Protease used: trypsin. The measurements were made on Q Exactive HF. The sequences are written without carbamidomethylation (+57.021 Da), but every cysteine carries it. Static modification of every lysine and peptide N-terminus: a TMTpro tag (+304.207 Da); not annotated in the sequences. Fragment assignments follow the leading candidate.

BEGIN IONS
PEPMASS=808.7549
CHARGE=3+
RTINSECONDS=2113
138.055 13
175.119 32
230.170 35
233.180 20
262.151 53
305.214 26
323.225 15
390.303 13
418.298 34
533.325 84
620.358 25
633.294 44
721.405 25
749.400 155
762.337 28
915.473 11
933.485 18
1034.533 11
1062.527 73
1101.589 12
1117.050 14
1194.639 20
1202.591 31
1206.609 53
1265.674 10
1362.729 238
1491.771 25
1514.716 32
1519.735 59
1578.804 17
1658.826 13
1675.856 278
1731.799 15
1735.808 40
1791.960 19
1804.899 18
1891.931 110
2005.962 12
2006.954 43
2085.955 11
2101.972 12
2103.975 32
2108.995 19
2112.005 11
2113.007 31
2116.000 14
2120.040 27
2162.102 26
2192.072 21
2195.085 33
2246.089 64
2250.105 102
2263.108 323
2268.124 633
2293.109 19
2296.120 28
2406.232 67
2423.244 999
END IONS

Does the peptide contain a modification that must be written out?
No, none to report.

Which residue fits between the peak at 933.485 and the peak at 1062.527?
Delta = 129.042; match: glutamate (E) (residue mass 129.043).

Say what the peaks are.
y1 (175.119), y2 (262.151), y5 (633.294), y6 (762.337), y7 (1194.639), y8 (1265.674), y9 (1362.729), y10 (1491.771), y11 (1578.804), y12 (1675.856), y13 (1804.899), y14 (1891.931), y15 (2006.954), b1 (418.298), b2 (533.325), b3 (620.358), b4 (749.400), b6 (933.485), b7 (1062.527), b11 (1791.960), y12-NH3 (1658.826), b6-H2O (915.473), b15-NH3++ (1117.050), a1 (390.303), a4 (721.405), a7 (1034.533), whole tag (305.214)

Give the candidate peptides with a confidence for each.
LDSEPSEPAKENQESR [99%]

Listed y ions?
y1, y2, y5, y6, y7, y8, y9, y10, y11, y12, y13, y14 and y15.